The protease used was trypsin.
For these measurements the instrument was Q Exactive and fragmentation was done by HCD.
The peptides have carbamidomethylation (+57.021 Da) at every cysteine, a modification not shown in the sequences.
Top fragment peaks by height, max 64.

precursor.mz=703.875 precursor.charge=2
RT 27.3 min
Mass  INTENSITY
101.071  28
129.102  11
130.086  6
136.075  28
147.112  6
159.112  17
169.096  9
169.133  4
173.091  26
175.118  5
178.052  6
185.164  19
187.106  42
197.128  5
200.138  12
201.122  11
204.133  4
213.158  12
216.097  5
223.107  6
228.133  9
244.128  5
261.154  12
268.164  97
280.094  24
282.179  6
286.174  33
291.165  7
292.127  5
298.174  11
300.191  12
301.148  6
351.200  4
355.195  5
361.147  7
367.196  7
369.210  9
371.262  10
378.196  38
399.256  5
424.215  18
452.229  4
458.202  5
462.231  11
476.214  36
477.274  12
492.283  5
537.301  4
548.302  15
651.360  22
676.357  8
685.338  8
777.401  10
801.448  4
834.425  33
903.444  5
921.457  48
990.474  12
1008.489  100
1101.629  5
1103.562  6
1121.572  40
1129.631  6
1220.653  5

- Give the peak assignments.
  y1 +K at 147.112; y3 +GS at 291.165; y4 +S at 378.196; y6 +AV at 548.302; y7 +Q at 676.357; y8 +T at 777.401; y9 +G at 834.425; y10 +S at 921.457; y11 +S at 1008.489; y12 +L at 1121.572; b2 +VS at 187.106; b3 +V at 286.174; b4 +L at 399.256; y1-H2O at 129.102; y1-NH3 at 130.086; y10-H2O at 903.444; y10-H2O++ at 452.229; y11-H2O at 990.474; y12-H2O at 1103.562; b2-H2O at 169.096; b3-H2O at 268.164; a2 at 159.112; a4 at 371.262; int. VL-CO at 185.164; int. LS at 201.122; int. VL at 213.158; int. VSG at 244.128; int. SVL-H2O at 282.179; int. SVL at 300.191; int. TQA at 301.148; Q immonium at 101.071

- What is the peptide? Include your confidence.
  1. VSVLSSGTQAVSGSK (0.99)

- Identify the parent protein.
  Methylosome protein WDR77 (WDR77, Q9BQA1), residues 131 to 145.

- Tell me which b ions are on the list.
  b2, b3 and b4.

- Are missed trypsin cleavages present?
  Missed cleavages: none.

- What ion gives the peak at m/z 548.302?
  The signal at m/z 548.302 is annotated y6: the last 6 residues (AVSGSK), charge 1+.